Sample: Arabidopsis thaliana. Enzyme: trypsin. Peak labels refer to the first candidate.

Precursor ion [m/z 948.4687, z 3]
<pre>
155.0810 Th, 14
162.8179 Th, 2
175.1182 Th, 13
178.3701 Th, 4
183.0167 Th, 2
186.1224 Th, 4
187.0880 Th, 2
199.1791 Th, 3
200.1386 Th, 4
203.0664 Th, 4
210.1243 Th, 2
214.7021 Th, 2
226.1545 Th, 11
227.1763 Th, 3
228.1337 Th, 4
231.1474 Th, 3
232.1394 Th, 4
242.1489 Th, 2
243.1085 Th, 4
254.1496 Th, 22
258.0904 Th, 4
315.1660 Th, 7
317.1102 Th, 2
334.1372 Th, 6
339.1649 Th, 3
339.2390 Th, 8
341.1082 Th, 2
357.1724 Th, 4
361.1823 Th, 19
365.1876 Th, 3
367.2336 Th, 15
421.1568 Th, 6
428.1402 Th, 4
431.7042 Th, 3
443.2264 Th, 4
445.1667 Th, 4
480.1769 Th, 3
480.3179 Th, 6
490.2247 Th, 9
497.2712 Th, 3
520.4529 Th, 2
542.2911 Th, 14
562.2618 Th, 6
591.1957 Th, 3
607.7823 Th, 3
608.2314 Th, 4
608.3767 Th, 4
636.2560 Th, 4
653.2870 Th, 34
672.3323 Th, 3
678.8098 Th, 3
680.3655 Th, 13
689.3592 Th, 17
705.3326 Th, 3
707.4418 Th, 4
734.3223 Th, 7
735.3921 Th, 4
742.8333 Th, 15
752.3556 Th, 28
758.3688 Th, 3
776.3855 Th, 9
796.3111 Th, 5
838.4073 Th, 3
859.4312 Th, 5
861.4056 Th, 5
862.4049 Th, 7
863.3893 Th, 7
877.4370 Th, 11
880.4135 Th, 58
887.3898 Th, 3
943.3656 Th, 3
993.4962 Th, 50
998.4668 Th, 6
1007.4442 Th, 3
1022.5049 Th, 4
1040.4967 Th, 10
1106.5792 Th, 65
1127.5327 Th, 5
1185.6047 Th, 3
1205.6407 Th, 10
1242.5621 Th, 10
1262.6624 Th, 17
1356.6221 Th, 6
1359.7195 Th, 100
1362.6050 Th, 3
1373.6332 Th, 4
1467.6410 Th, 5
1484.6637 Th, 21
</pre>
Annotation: 155.0810 -> int PG, 175.1182 -> y1, 186.1224 -> b1, 199.1791 -> int LI-CO, 200.1386 -> int QV-CO, 203.0664 -> int SD, 227.1763 -> int LI, 228.1337 -> int QV, 242.1489 -> int IQ, 243.1085 -> int NQ, 254.1496 -> int PGV, 315.1660 -> b2, 317.1102 -> int SDN, 361.1823 -> y3, 367.2336 -> int PGVL, 431.7042 -> y7-H2O++, 443.2264 -> b3, 445.1667 -> int SDNQ, 480.3179 -> int PGVLI, 490.2247 -> y4, 542.2911 -> b4, 608.3767 -> int PGVLIQ, 636.2560 -> y5-NH3, 653.2870 -> y5, 672.3323 -> b5-NH3, 678.8098 -> b11++, 680.3655 -> y12++, 689.3592 -> b5, 734.3223 -> b12-NH3++, 735.3921 -> y13-H2O++, 742.8333 -> b12++, 752.3556 -> y6, 776.3855 -> b6, 859.4312 -> b7-H2O, 862.4049 -> y7-H2O, 863.3893 -> y7-NH3, 877.4370 -> b7, 880.4135 -> y7, 993.4962 -> y8, 1040.4967 -> b8, 1106.5792 -> y9, 1127.5327 -> b9, 1205.6407 -> y10, 1242.5621 -> b10, 1262.6624 -> y11, 1359.7195 -> y12, 1467.6410 -> b12-NH3, 1484.6637 -> b12
Call: (cam)-KEQVFSTYSDNQPGVLIQVYEGER (likely, 70%); alternatively K(cam)EQVFSTYSDNQPGVLIQVYEGER (unlikely, 10%); alternatively KE(cam)QVFSTYSDNQPGVLIQVYEGER (unlikely, 5%)